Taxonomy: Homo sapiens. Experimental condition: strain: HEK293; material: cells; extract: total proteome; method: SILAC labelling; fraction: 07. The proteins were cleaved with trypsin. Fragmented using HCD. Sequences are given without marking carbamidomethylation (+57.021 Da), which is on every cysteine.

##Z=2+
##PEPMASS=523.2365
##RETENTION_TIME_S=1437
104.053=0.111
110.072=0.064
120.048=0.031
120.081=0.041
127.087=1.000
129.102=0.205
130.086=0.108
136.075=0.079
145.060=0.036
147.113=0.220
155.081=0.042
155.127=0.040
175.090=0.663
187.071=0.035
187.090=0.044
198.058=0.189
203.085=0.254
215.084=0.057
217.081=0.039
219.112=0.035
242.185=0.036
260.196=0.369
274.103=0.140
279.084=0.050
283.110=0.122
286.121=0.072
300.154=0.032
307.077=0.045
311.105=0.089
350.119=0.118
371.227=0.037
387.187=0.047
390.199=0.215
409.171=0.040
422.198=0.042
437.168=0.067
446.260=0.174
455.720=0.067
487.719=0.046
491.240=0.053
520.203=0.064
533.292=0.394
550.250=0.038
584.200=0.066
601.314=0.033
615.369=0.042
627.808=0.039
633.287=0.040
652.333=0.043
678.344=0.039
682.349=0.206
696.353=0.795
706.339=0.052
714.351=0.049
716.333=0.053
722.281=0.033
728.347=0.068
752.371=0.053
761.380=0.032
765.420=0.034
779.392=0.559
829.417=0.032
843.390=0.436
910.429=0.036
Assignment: AMM[Oxidation]YSGELK (high)
Formula: C44H72N10O15S2 | Error: -3.4 ppm | From protein: Inosine-5'-monophosphate dehydrogenase 2 (IMPDH2, P12268) | Location: 481-489 | Order not shown by the fragments: G6-E7
Ion assignments: Imm-M at 104.05; y1-H2O at 129.10; y1-NH3 at 130.09; Imm-Y at 136.08; int(SG) at 145.06; y1 at 147.11; a2 at 175.09; int(GE) at 187.07; b2 at 203.09; y2-H2O at 242.19; y2 at 260.20; int(SGE) at 274.10; int(MM[Oxidation]) at 279.08; int(M[Oxidation]Y-CO) at 283.11; b3-CH4SO at 286.12; int(GEL) at 300.15; int(M[Oxidation]Y) at 311.11; b3 at 350.12; y3-H2O at 371.23; int(SGEL) at 387.19; y7-CH4SO^2 at 390.20; y7^2 at 422.20; int(YSGE) at 437.17; y4 at 446.26; y8-CH4SO^2 at 455.72; y8^2 at 487.72; precursor-CH4SO^2 at 491.24; y5 at 533.29; y6-H2O at 678.34; y6 at 696.35; b7-CH4SO at 722.28; y7-CH4SO at 779.39; y7 at 843.39; y8-CH4SO at 910.43